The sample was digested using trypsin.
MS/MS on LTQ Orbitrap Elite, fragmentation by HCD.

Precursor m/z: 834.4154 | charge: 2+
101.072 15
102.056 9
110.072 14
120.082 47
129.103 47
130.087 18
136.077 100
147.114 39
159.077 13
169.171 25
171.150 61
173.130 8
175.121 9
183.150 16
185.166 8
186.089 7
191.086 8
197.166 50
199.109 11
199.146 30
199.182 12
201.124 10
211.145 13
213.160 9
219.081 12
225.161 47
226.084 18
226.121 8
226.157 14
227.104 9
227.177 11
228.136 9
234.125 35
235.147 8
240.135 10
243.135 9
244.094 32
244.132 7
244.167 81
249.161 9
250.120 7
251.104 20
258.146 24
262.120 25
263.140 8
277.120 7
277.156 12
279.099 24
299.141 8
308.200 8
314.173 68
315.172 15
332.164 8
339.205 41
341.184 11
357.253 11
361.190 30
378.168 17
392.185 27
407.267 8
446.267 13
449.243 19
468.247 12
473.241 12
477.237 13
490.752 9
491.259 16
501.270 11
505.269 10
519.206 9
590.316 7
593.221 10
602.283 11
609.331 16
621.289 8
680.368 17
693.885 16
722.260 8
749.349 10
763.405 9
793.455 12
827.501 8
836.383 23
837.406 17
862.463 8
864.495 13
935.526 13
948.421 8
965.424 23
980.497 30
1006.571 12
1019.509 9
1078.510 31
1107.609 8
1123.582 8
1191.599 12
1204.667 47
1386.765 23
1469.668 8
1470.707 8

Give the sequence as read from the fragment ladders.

From precursor m/z 834.4154 and charge 2+, the neutral mass comes to 1666.816 Da.

y ladder, starting at 19.018 for water plus a proton, read from the C-terminus:
y1 147.114: +128.096 = K
y2 244.167: +97.053 = P
y4 473.241: +229.074 = a gap that could be D + N
y5 602.283: +129.042 = E
y6 749.349: +147.066 = F
y7 836.383: +87.034 = S
y8 965.424: +129.041 = E
y9 1078.510: +113.086 = L/I
y10 1191.599: +113.089 = L/I
Mass difference, last y ion to MH+: 476.22 = a gap, not read here

b series, read from the N-terminus, starting from a proton (1.007):
b2 199.146: +198.139 = a gap consistent with V + V
b3 314.173: +115.027 = D
b4 477.237: +163.064 = Y
b5 590.316: +113.079 = L/I

Sequence with mass gaps: [198.139 Da]DYLLESFE[229.074 Da]PK. Leu and Ile weigh the same, so both are written L.

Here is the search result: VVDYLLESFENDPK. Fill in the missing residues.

- VV: calculated 198.137, observed 198.139
- ND: calculated 229.070, observed 229.074
Total: 1666.809 Da calculated, 1666.816 Da from the precursor.

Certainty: 0.99
Assignments:
102.056 immonium E
120.082 immonium F
129.103 y1-18
130.087 y1-17
136.077 immonium Y
147.114 y1
171.150 a2
199.146 b2
226.157 y2-18
244.167 y2
314.173 b3
341.184 y3-18
378.168 int. VDY
392.185 int. DYL
449.243 a4
473.241 y4
477.237 b4
505.269 int. DYLL
590.316 b5
602.283 y5
749.349 y6
836.383 y7
965.424 y8
1078.510 y9
1191.599 y10